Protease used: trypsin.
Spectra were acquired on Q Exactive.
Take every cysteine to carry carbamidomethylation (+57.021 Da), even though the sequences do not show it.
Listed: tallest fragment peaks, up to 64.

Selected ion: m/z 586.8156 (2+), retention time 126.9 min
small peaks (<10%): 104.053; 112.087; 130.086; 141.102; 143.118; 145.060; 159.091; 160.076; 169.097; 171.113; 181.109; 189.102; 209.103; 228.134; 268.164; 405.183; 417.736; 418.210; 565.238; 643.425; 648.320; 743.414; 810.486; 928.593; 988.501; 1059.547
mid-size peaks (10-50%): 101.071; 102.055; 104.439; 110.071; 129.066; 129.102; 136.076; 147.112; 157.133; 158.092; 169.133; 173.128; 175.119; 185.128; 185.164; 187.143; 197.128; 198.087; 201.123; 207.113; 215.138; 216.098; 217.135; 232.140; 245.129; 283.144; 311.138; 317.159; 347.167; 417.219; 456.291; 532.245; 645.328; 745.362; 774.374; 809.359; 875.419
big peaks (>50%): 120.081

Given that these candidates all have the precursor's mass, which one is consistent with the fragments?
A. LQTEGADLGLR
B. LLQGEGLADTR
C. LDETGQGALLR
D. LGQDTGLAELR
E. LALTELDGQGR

Choose E, LALTELDGQGR.

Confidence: confident, 99%
Assigned peaks: 101.071 is imm(Q), 102.055 is imm(E), 112.087 is imm(R-NH3), 157.133 is a(2), 158.092 is y(1)-NH3, 175.119 is y(1), 185.128 is b(2), 232.140 is y(2), 417.219 is y(4), 532.245 is y(5), 645.328 is y(6), 774.374 is y(7), 875.419 is y(8), 988.501 is y(9), 1059.547 is y(10)